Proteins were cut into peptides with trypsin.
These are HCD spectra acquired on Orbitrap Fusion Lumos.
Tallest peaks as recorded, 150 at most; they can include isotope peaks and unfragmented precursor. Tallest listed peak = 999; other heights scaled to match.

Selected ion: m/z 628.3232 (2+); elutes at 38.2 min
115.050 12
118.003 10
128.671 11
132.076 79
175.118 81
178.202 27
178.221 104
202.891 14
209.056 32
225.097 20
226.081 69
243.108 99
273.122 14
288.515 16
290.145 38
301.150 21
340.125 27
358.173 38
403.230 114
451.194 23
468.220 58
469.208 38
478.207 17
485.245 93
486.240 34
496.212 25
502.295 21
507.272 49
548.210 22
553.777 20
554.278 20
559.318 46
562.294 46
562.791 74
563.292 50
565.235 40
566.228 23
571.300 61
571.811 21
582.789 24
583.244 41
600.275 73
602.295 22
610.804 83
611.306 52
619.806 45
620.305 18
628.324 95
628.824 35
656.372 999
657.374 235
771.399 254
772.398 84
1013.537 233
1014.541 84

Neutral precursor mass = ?
By the relation M = (m/z − 1.00728) × 2, M is 1254.632 Da.

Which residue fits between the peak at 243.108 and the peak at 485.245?
It works out to 242.137, which fits lysine (K) with a diglycine remnant of ubiquitin (residue mass 242.138).

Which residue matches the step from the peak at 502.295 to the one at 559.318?
gap=57.023; residue=glycine (G); residue mass=57.021

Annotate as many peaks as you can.
y1 (175.12); y2 (290.15); y3 (403.23); y4 (502.30); y5 (559.32); y6 (656.37); y7 (771.40); y8 (1013.54); y8++ (507.27); y9++ (571.30); b2 (243.11); b3 (485.25); b4 (600.28); y2-NH3 (273.12); y9-H2O++ (562.29); y9-NH3++ (562.79); b2-H2O (225.10); b2-NH3 (226.08); b3-NH3 (468.22); b4-NH3 (583.24); parent-NH3++ (619.81); parent++ (628.32); K(gg)D internal (358.17); y9-NH3++ isotope (563.29); parent-NH3++ isotope (620.31); parent++ isotope (628.82); y6 isotope (657.37); y7 isotope (772.40); y8 isotope (1014.54)

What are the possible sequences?
NQK(gg)DPGVLDR
Estimated probability: 0.99

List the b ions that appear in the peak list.
b2, b3 and b4.

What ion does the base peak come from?
That peak, m/z 656.372, is y6: the last 6 residues (PGVLDR), charge 1+.